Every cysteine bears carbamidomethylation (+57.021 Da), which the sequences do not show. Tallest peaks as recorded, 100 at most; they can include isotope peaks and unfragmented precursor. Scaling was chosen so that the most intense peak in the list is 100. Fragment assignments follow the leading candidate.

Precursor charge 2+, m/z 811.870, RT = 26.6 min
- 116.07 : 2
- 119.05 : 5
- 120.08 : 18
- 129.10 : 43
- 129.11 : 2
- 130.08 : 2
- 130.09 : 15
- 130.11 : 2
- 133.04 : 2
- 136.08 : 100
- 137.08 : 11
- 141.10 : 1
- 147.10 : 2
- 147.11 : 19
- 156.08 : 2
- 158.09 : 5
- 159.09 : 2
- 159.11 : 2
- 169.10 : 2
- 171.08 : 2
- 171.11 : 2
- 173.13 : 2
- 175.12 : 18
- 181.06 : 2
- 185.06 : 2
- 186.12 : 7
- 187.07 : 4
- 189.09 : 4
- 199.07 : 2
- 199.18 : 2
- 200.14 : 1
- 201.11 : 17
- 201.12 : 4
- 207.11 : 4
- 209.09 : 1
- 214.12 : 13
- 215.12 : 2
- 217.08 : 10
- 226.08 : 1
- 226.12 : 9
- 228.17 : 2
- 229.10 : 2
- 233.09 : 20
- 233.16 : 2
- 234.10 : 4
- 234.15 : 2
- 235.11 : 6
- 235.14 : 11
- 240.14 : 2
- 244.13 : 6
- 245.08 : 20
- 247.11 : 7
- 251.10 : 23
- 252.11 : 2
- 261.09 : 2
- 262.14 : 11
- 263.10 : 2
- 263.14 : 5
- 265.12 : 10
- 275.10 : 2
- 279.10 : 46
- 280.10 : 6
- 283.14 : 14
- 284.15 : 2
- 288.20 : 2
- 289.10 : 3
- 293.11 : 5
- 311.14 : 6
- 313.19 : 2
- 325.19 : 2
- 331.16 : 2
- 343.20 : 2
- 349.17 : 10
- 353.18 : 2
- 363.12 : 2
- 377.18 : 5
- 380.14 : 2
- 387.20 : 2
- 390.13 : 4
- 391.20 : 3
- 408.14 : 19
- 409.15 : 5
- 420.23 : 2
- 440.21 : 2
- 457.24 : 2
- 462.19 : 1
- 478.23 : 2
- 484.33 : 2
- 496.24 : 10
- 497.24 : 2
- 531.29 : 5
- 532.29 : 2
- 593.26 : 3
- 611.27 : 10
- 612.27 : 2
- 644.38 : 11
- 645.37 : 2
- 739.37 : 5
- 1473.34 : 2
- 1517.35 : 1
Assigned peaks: 120.08 -> Imm-F; 129.10 -> y1-H2O; 130.09 -> y1-NH3; 136.08 -> Imm-Y; 137.08 -> Imm-Y isotope; 147.11 -> y1; 207.11 -> int(FS-CO); 217.08 -> int(DE-CO); 228.17 -> int(VK); 235.11 -> int(FS); 235.14 -> int(YV-CO); 244.13 -> y2-H2O; 245.08 -> int(DE); 251.10 -> a2; 252.11 -> a2 isotope; 261.09 -> b2-H2O; 262.14 -> y2; 263.10 -> int(DF); 263.14 -> int(YV); 265.12 -> int(EY-CO); 275.10 -> int(EY-H2O); 279.10 -> b2; 280.10 -> b2 isotope; 293.11 -> int(EY); 331.16 -> y3-H2O; 343.20 -> int(N[Deamidated]VK); 349.17 -> y3; 380.14 -> a3; 390.13 -> b3-H2O; 391.20 -> int(KDF); 408.14 -> b3; 409.15 -> b3 isotope; 478.23 -> y4-H2O; 496.24 -> y4; 497.24 -> y4 isotope; 593.26 -> y5-H2O; 611.27 -> y5; 612.27 -> y5 isotope; 739.37 -> y6
Candidate: YDEYVN[Deamidated]VKDFSDK (prob. 0.70); YDEYVNVKDFSDK isolated at M+1 (prob. 0.25)
The extra dalton could be deamidation or an isotope peak.
Source protein: Programmed cell death 6-interacting protein (PDCD6IP, Q8WUM4); Taxon: Homo sapiens; Measured neutral mass: 1621.725 Da

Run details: Sample organism: Homo sapiens. Conditions of this sample: material: urinary exosomes. Proteolysis: trypsin. Which fragmentation method? HCD.